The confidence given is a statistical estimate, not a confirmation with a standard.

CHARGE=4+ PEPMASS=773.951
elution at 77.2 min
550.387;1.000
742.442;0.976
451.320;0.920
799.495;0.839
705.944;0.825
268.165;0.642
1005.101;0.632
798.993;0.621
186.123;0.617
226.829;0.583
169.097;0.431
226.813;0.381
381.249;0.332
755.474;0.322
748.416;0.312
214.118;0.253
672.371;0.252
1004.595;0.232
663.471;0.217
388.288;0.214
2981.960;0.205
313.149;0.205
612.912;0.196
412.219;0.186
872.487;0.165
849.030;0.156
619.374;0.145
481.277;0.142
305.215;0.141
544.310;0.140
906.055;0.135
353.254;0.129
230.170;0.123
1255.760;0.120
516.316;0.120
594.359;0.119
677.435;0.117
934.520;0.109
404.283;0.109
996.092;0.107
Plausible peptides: {"NVPAVIYGAVTPTNVSVGEK[TMTpro]EIVK[TMTpro]": "very strong, 99%"}
Chemical formula: C128[13C]14H236N30[15N]4O41
Theoretical neutral mass: 3091.7778 Da
Share of listed intensity explained: 67%
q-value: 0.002
Source protein: Large ribosomal subunit protein bL25 (rplY, Q6MJR4)
Location: 27-50
Taxon: Bdellovibrio bacteriovorus
Measured neutral mass: 3091.775 Da
Fragment matches:
internal PA 169.097
a(2)+ 186.123
b(2)+ 214.118
internal VPA 268.165
cleaved tag 305.215
internal PTN 313.149
internal PAVI 381.249
internal PTNV 412.219
y(1)+ 451.320
b(5)+ 481.277
internal PAVIY 544.310
y(2)+ 550.387
b(6)+ 594.359
y(5)++ 612.912
internal GEK[TMTpro] 619.374
y(3)+ 663.471
y(6)++ 677.435
y(7)++ 705.944
internal GEK[TMTpro]E 748.416
y(8)++ 755.474
y(9)++ 798.993
y(9)++ isotope 799.495
y(13)-NH3++ 996.092
y(13)++ 1004.595

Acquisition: Protease used: trypsin. Instrument used: Orbitrap Fusion Lumos.